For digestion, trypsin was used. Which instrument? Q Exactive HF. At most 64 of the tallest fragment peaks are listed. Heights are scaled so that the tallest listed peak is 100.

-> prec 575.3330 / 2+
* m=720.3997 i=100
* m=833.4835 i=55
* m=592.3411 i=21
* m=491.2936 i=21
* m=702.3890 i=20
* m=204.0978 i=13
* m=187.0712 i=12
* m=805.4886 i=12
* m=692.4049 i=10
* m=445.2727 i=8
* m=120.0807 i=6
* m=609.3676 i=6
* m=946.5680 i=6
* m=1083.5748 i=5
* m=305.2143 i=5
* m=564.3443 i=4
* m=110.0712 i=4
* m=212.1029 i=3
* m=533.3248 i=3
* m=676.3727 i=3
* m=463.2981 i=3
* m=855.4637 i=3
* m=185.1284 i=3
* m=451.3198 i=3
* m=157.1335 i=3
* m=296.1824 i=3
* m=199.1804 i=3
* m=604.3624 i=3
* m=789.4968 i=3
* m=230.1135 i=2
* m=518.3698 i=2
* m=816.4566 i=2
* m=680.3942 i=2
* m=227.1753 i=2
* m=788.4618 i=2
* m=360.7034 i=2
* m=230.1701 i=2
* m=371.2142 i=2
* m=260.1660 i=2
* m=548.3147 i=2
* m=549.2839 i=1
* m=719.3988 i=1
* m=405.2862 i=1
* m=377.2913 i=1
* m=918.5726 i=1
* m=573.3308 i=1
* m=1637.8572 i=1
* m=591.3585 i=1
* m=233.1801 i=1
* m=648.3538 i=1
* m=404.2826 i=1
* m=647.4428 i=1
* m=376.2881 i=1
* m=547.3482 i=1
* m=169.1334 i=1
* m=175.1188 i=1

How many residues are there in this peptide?
Length: 7 residues.

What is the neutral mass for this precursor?
It comes to 1148.651 Da, via (m/z − 1.00728) × 2.

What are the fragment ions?
LA-CO internal 157.1335 | LA internal 185.1284 | y(2)-NH3 187.0712 | LL-CO internal 199.1804 | y(2) 204.0978 | TQ-H2O internal 212.1029 | LL internal 227.1753 | TQ internal 230.1135 | intact tag 305.2143 | a(1) 463.2981 | b(1) 491.2936 | a(2) 564.3443 | b(2) 592.3411 | a(3) 692.4049 | b(3)-H2O 702.3890 | b(3) 720.3997 | a(4) 805.4886 | b(4)-NH3 816.4566 | b(4) 833.4835 | a(5) 918.5726 | b(5) 946.5680

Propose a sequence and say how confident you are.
{"(+304.21)-WTQLLAN": "probable"}

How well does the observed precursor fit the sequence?
The calculated m/z comes out at 575.3330, for an error of 0.0 ppm.

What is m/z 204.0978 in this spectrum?
It is y(2) at m/z 204.0978: the last 2 residues (AN), charge 1+.